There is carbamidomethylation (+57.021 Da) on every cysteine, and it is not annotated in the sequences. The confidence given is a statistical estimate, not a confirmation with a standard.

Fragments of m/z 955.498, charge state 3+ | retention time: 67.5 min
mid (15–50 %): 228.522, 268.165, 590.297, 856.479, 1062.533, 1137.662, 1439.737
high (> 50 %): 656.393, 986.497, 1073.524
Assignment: GFGFLQSKPASAFSPVAVSPDALGEAWK, 60%
Explained peaks: y5 (590.297), y9 (986.497), y10 (1073.524), y14 (1439.737), internal PVA (268.165)

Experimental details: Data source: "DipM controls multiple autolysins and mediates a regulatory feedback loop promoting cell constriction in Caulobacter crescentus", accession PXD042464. The sample was prepared from Caulobacter vibrioides. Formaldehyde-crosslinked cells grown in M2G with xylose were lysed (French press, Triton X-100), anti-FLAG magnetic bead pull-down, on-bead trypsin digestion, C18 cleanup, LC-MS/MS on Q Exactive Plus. Conditions of this sample: strain: NA1000 derivative; material: cells; extract: anti-FLAG co-immunoprecipitation after formaldehyde crosslinking. The proteins were cleaved with trypsin. The mass spectrometer used was Q Exactive Plus, with HCD as the fragmentation method.